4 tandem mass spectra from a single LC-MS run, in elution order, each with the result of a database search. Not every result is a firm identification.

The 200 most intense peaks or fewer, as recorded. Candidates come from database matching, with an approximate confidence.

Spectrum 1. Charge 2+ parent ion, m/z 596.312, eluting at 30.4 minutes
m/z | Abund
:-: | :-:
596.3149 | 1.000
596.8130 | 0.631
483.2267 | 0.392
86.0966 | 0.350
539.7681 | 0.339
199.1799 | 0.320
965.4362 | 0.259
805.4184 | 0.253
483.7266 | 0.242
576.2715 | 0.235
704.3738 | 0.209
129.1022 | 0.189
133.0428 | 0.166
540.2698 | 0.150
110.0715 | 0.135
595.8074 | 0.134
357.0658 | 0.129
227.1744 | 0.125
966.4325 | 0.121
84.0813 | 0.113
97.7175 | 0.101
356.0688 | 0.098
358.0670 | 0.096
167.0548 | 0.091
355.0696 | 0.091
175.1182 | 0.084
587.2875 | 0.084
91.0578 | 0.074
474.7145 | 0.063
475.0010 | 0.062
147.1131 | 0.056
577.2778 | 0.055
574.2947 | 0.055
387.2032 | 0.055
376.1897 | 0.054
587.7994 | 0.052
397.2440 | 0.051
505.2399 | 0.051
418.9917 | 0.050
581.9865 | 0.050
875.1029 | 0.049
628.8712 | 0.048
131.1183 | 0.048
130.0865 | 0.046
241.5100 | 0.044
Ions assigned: K-17 immonium 84.0813, L/I immonium 86.0966, C(cam) immonium 133.0428, y1 175.1182, a2 199.1799, b2 227.1744, y3 376.1897, b3 387.2032, y8-17(2+) 474.7145, y8(2+) 483.2267, y8(2+)+i 483.7266, y4 505.2399, y9(2+) 539.7681, y9(2+)+i 540.2698, y5 576.2715, y5+i 577.2778, prec-17(2+) 587.7994, y6 704.3738, y7 805.4184, y8 965.4362, y8+i 966.4325
ID: ILC(+57.02)TKAENSR, probable, 85%; else ILC(+57.02)TKSENAR, unlikely, 10%

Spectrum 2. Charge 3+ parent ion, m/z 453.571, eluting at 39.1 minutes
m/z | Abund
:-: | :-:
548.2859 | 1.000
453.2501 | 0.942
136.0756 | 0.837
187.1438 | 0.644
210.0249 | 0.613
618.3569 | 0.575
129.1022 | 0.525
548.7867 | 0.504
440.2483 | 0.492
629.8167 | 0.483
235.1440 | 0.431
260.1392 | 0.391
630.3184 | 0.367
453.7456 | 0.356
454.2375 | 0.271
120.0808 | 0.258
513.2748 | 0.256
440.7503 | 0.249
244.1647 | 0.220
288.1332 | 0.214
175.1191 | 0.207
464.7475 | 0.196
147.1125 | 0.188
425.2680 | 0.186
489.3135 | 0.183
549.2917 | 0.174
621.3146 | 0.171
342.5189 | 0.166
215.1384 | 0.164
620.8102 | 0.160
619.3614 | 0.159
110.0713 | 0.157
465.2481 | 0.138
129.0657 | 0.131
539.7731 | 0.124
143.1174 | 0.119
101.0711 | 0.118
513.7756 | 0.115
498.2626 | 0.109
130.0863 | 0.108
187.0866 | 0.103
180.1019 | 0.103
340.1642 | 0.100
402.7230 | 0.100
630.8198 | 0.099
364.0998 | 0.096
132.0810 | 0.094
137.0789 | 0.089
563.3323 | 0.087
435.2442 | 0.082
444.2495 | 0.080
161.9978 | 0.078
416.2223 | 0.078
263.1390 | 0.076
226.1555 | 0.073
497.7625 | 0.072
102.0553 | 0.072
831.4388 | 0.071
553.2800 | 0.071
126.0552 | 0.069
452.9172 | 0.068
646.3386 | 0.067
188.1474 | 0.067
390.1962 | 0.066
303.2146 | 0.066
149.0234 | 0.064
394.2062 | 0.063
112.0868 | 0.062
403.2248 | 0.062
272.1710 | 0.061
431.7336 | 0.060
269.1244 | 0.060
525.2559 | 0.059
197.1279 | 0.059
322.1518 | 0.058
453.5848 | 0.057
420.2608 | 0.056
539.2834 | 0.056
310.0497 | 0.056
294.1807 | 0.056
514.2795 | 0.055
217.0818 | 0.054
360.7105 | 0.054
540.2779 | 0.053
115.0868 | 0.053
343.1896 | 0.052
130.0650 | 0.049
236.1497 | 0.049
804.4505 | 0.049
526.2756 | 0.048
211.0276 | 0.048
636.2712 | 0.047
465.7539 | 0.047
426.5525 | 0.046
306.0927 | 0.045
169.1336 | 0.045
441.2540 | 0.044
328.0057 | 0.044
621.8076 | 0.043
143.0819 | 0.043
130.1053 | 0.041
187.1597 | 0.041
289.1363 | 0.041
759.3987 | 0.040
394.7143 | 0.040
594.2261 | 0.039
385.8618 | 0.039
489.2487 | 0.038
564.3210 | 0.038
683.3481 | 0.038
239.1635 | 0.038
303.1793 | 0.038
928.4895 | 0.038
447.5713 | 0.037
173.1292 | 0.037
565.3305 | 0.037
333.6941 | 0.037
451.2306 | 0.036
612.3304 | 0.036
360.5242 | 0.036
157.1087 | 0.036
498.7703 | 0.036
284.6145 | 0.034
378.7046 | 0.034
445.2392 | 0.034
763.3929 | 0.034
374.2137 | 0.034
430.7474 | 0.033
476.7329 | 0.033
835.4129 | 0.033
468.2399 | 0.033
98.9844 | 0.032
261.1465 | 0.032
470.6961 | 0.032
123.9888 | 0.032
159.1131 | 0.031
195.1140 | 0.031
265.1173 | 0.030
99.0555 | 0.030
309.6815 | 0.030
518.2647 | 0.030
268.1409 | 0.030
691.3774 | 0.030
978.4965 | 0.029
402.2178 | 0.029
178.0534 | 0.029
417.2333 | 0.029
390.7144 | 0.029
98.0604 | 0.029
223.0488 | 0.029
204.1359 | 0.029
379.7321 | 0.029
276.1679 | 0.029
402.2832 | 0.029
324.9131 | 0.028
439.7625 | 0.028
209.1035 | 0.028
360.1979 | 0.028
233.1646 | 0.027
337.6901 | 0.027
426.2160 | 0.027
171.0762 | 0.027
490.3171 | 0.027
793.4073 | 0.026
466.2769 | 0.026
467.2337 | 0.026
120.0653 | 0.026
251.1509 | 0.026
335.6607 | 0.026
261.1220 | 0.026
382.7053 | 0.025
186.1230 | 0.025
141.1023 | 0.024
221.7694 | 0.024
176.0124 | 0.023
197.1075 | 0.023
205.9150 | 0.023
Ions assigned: none made
ID: unknown

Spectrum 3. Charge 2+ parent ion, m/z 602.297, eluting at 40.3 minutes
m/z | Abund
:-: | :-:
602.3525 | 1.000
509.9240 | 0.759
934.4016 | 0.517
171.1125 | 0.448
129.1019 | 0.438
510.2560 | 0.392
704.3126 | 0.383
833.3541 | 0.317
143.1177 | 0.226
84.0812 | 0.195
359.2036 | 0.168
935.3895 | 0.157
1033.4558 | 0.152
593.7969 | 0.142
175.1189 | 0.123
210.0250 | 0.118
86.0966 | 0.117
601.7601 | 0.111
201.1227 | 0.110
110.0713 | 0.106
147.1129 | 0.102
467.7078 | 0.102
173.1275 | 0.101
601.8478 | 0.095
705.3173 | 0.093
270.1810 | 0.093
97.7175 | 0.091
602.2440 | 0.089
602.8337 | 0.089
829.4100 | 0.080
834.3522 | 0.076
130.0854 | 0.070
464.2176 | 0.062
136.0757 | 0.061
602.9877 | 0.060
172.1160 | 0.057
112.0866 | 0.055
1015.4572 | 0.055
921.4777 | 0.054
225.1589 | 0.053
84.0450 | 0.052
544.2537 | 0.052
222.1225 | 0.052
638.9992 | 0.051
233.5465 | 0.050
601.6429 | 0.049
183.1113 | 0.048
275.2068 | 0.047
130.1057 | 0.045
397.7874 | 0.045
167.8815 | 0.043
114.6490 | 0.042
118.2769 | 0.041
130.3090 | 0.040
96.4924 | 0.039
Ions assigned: E-18 immonium 84.0450, R-17 immonium 112.0866, a2 143.1177, b2 171.1125, b2+i 172.1160, int. VT-28 173.1275, y1 175.1189, int. VT-18 183.1113, int. VT 201.1227, b3 270.1810, y3 359.2036, y8(2+) 467.7078, y6 704.3126, y6+i 705.3173, y7 833.3541, y7+i 834.3522, y8 934.4016, y9-18 1015.4572
ID: VAVTEGC(+57.02)QPSR, probable, 85%

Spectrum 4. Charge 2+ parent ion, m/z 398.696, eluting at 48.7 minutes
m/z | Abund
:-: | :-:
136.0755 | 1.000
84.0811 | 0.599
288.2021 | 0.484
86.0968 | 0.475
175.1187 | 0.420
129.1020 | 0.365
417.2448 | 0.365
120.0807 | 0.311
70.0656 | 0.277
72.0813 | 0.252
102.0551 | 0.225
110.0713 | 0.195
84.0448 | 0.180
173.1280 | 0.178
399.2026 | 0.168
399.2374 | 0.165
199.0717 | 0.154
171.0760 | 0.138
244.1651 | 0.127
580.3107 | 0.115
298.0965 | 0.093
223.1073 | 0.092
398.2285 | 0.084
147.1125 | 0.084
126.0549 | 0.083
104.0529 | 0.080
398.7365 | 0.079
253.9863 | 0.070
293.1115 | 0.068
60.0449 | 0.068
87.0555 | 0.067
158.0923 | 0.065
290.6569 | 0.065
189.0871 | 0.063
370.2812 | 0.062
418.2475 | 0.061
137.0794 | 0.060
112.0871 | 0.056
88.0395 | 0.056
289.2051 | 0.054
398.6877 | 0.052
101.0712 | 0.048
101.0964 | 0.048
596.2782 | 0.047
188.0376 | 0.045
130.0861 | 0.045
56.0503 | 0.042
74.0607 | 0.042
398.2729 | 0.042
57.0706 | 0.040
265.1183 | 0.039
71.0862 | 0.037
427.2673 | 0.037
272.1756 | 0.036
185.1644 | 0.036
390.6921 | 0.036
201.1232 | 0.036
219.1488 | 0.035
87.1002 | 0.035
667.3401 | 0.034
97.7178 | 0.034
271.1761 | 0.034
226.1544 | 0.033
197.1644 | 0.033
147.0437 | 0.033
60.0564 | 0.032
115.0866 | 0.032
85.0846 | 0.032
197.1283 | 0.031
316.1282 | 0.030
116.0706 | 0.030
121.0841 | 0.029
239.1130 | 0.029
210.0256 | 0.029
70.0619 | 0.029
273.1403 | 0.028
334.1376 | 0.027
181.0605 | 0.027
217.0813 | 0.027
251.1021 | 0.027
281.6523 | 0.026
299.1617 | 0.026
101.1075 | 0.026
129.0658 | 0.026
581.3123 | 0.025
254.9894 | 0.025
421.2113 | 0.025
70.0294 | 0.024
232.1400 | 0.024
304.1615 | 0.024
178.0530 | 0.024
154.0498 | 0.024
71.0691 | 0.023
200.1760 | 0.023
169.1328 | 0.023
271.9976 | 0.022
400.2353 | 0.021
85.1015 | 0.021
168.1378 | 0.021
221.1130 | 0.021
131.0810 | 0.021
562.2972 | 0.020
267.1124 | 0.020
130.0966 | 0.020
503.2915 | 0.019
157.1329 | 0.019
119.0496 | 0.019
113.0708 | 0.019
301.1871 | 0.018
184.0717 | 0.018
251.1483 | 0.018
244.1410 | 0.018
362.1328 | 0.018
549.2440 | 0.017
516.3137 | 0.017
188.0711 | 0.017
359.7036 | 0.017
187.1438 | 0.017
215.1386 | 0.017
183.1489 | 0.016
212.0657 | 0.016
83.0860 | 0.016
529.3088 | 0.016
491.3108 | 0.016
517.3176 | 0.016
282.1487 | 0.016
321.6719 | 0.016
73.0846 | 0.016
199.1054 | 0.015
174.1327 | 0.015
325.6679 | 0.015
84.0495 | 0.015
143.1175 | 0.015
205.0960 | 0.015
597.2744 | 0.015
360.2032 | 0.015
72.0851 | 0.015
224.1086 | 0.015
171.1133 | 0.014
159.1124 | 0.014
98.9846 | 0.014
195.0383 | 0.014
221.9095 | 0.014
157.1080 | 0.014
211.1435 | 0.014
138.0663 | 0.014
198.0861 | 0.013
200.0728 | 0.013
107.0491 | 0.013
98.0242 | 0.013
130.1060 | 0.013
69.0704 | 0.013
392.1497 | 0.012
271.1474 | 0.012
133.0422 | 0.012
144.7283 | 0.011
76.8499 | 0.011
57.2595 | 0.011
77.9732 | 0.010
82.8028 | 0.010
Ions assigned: none made
ID: unidentified

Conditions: Organisms in this study: Homo sapiens and Mus musculus. Enzyme used for proteolysis: trypsin. Mass spectrometer: Q Exactive.